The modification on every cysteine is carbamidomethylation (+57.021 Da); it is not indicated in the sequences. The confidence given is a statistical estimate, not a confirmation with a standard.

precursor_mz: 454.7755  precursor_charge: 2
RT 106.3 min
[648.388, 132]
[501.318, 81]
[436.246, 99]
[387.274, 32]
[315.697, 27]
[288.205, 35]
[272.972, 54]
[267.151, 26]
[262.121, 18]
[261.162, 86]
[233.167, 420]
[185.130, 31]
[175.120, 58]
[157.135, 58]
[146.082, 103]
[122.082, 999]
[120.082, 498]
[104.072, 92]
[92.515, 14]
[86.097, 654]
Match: LFFNVLR, fairly high; alternatively IFFNVLR, very low
PTMs: none; Chemical formula: C45H69N11O9; Error: +9.3 ppm; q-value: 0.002; Neutral mass: 907.536 Da; Order taken from the database: L1-F2
Assignments for the first candidate:
imm. L/I: 86.10
imm. F: 120.08
y1: 175.12
a2: 233.17
b2: 261.16
int FN: 262.12
y2: 288.21
y3: 387.27
y4: 501.32
y5: 648.39

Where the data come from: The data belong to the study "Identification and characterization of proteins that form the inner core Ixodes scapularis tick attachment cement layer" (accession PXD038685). Species listed for the study: Ixodes scapularis and Oryctolagus cuniculus. Recorded for this sample: extract: urea protein extract, trypsin digest. Protease: trypsin. The measurements were made on Q Exactive HF.